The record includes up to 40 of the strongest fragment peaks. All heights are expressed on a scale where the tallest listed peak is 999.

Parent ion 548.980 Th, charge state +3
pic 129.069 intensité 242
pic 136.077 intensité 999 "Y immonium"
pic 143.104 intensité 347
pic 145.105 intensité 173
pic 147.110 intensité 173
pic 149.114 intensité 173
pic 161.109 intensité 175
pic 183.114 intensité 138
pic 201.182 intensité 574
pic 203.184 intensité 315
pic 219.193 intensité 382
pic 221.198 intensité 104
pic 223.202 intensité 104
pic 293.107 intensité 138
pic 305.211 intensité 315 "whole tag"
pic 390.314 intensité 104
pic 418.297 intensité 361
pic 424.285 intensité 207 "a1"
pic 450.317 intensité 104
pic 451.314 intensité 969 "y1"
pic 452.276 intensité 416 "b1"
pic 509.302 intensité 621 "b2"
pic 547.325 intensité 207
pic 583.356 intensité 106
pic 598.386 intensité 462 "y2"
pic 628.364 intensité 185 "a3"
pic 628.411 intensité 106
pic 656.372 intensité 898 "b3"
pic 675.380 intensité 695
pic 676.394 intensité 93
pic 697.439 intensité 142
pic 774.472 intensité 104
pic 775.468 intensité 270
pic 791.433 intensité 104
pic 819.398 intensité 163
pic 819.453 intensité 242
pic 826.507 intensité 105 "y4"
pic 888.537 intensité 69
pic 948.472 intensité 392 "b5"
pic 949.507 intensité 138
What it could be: {"(+304.21)-FGFYEVFK(+304.21)": "firm, 99%"}
Molecular formula: C68[13C]14H117N15[15N]2O18
Calculated mass: 1643.9173 Da
Explained intensity: 48%
Bonds covered: 7 of 7
Protein match: Solute carrier family 25 member 3 (SLC25A3, Q00325)
Protein positions: 138-145
Species: Homo sapiens
Measured neutral mass: 1643.918 Da

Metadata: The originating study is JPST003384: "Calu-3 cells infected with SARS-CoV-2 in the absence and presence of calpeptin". Sample: Homo sapiens. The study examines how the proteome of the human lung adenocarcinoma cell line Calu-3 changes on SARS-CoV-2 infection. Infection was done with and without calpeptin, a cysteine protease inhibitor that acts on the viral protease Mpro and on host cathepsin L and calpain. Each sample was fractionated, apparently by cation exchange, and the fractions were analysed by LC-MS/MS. Experimental condition: strain: Calu-3; material: cells. Digestion of the proteins employed trypsin. Which instrument? TripleTOF 5600.